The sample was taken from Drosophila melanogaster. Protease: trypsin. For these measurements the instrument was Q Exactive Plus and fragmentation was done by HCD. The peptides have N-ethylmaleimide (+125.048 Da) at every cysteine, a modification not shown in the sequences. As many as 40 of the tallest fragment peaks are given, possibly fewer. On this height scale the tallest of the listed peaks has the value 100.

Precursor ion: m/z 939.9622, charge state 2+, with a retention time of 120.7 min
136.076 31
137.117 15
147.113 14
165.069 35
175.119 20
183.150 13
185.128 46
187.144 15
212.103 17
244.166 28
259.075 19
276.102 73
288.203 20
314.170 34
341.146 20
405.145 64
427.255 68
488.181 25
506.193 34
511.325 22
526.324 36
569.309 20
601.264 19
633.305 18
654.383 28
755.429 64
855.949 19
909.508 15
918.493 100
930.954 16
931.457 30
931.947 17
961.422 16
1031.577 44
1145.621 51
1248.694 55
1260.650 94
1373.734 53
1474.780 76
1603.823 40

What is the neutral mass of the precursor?
1877.910 Da = 2 × (m/z − 1.00728).

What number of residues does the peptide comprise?
15 amino acid residues.

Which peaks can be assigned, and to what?
185.13 y1 +R(+10) | 314.17 y2 +E | 427.26 y3 +I | 526.32 y4 +V | 654.38 y5 +Q | 755.43 y6 +T | 918.49 y7 +Y | 1031.58 y8 +L | 1145.62 y9 +N | 1260.65 y10 +D | 1373.73 y11 +L | 1474.78 y12 +T | 1603.82 y13 +E | 276.10 b2 +M(ox)Q | 405.15 b3 +E | 506.19 b4 +T | 212.10 b2-CH4SO | 259.08 b2-NH3 | 341.15 b3-CH4SO | 488.18 b4-H2O | 601.26 b5-H2O | 930.95 precursor-H2O^2+ | 931.46 precursor-NH3^2+ | 136.08 imm Y

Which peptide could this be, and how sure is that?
{"M(ox)QETLDNLYTQVIER(+10)": 0.99}

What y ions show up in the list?
y1, y2, y3, y4, y5, y6, y7, y8, y9, y10, y11, y12 and y13.

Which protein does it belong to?
Transcription initiation factor TFIID subunit 7 (Taf7, Q9VHY5), residues 452 to 466.

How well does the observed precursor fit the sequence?
+1.6 ppm, based on a calculated m/z of 939.9607.